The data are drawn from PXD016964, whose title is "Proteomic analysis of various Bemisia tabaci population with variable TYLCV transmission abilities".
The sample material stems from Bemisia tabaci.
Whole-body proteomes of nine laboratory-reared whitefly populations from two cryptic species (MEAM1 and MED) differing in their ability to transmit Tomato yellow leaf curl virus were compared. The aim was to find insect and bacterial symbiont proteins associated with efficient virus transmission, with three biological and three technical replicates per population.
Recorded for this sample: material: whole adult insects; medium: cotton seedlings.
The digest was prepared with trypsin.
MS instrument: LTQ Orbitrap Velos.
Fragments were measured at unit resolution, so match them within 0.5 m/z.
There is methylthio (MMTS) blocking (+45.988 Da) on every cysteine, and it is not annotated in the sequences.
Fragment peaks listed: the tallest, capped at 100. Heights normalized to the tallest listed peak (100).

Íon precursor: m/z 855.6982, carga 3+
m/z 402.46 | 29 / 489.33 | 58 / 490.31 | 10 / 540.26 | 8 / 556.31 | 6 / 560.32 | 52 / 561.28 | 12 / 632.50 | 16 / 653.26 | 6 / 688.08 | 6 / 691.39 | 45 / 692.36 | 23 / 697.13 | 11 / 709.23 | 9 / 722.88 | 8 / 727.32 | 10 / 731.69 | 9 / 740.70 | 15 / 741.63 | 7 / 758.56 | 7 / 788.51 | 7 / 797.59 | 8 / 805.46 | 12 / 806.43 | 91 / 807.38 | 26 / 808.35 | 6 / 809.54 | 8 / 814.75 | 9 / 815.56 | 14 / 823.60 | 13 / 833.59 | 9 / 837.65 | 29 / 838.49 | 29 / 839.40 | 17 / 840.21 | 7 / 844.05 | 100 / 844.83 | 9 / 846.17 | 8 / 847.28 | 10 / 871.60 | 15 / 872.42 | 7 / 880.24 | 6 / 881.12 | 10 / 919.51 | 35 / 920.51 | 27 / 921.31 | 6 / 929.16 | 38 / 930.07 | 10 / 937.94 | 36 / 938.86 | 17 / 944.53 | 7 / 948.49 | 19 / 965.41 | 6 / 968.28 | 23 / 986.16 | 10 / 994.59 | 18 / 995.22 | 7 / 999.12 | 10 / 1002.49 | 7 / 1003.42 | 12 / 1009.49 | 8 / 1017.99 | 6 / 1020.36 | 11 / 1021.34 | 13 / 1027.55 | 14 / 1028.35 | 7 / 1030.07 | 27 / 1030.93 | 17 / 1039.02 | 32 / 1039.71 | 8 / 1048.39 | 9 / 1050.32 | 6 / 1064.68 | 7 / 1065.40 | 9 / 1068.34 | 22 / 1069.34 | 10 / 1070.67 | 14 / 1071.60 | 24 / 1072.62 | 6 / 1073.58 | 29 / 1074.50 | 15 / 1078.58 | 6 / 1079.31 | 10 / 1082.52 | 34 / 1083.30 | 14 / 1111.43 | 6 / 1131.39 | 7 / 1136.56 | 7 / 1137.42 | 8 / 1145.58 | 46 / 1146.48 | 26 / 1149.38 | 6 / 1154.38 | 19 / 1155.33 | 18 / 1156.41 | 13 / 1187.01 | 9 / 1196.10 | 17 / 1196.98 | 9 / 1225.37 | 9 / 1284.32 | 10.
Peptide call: QFCSGTGKPITDESCLDMASGGLR (99%)
Modifications: only the fixed ones
Share of listed intensity explained: 39%
Bonds covered: 12 of 23
Source protein: Uncharacterized protein (BEMITA_LOCUS9629, A0A9P0CCI5)
Location: 36-59
Species: Bemisia tabaci
Observed mass: 2564.073 Da
Matched peaks: 489.33: y(5); 490.31: y(5)+i; 560.32: y(6); 561.28: y(6)+i; 653.26: b(6)-NH3; 691.39: y(7); 692.36: y(7)+i; 727.32: b(7); 806.43: y(8); 919.51: y(9); 937.94: b(17)(2+); 948.49: y(18)(2+); 994.59: b(18)-H2O(2+); 999.12: y(19)(2+); 1003.42: b(18)(2+); 1027.55: y(20)(2+); 1030.07: b(19)-H2O(2+); 1039.02: b(19)(2+); 1073.58: b(20)-H2O(2+); 1082.52: b(20)(2+); 1136.56: y(22)-H2O(2+); 1145.58: y(22)(2+); 1196.10: b(23)(2+)